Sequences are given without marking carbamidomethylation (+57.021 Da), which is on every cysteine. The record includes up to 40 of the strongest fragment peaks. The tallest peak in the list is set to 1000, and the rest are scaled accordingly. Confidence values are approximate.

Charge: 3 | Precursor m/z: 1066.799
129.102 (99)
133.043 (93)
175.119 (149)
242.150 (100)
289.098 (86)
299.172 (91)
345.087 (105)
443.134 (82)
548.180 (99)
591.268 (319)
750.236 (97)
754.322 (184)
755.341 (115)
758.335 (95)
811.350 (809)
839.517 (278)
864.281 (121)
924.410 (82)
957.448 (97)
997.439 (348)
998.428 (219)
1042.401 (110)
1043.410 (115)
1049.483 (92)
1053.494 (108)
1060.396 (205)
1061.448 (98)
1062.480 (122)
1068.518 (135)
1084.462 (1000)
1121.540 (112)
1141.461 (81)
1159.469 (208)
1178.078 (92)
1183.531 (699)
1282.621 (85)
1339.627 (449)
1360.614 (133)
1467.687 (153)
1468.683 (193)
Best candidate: DSCQGDSGGPVVCNGQLQGVVSWGYGCAQR
Confidence: high, 99%
PTMs: only the fixed ones
Elemental formula: C130H200N42O47S3
Monoisotopic mass: 3197.3713 Da
Bond coverage: 14 of 29
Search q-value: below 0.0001
Precursor neutral mass: 3197.375 Da
Matched peaks:
129.102 (99) = unassigned
133.043 (93) = imm(C(cam))
175.119 (149) = y1
242.150 (100) = int(QL)
289.098 (86) = int(CQ)
299.172 (91) = int(GQL)
345.087 (105) = b3-H2O
443.134 (82) = unassigned
548.180 (99) = b5
591.268 (319) = y5
750.236 (97) = b7
754.322 (184) = y6
755.341 (115) = unassigned
758.335 (95) = unassigned
811.350 (809) = y7
839.517 (278) = unassigned
864.281 (121) = b9
924.410 (82) = unassigned
957.448 (97) = unassigned
997.439 (348) = y8
998.428 (219) = unassigned
1042.401 (110) = b11-H2O
1043.410 (115) = b11-H2O M+1
1049.483 (92) = unassigned
1053.494 (108) = unassigned
1060.396 (205) = b11
1061.448 (98) = unassigned
1062.480 (122) = unassigned
1068.518 (135) = unassigned
1084.462 (1000) = y9
1121.540 (112) = unassigned
1141.461 (81) = b12-H2O
1159.469 (208) = b12
1178.078 (92) = unassigned
1183.531 (699) = y10
1282.621 (85) = unassigned
1339.627 (449) = y12
1360.614 (133) = unassigned
1467.687 (153) = y13
1468.683 (193) = y13 M+1

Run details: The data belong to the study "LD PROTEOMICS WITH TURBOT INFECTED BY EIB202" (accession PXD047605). Sampled organism(s): Scophthalmus maximus. Sample details: material: liver lipid droplets; time: 48 hours post-injection; treatment: PBS injection (control). Protein cleavage by trypsin. Precursors were fragmented using HCD; instrument: Q Exactive HF.